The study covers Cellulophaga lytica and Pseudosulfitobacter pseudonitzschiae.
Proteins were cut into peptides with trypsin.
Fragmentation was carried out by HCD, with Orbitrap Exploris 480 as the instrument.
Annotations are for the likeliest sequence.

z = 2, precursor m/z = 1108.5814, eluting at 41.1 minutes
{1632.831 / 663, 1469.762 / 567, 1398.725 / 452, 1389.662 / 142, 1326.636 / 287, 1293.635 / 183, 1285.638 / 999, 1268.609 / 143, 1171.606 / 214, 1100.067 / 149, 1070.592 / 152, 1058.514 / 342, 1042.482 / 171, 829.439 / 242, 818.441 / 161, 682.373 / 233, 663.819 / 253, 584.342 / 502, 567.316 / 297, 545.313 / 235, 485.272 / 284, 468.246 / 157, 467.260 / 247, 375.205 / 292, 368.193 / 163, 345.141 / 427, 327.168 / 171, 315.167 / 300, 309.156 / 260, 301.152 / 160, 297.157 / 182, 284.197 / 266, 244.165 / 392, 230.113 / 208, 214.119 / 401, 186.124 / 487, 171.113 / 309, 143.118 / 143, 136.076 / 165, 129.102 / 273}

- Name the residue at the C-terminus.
  K, lysine.

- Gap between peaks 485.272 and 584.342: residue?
  With a residue mass of 99.068, valine (V) matches the gap of 99.070.

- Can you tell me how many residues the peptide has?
  Length: 20 residues.

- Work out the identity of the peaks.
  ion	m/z
y1-H2O	129.102
Y immonium	136.076
a2	143.118
b2	171.113
int(NV-CO)	186.124
int(NV)	214.119
y2	244.165
b3	284.197
int(LSN-H2O)	297.157
int(SNV)	301.152
int(LSN)	315.167
y3	375.205
b5-H2O	467.260
b5-NH3	468.246
b5	485.272
y5	545.313
b6-NH3	567.316
b6	584.342
y6	682.373
b8	818.441
y7	829.439
y9	1058.514
parent-NH3^2	1100.067
y10	1171.606
y11-NH3	1268.609
y11	1285.638
y12	1398.725
y13	1469.762
y14	1632.831

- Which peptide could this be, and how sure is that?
  AVLSNVYAINLNDFHGIMPK
Certainty: confident

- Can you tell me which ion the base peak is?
  Ion y11 is the peak at m/z 1285.638: the last 11 residues (NLNDFHGIMPK), charge 1+.

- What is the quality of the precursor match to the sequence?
  Calculated m/z 1108.5803 implies an error of +1.0 ppm.

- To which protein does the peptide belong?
  Na(+)-translocating NADH-quinone reductase subunit A (nqrA, F0RB65, Cellulophaga lytica), residues 26 to 45.

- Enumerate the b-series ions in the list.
  b2, b3, b5, b6 and b8.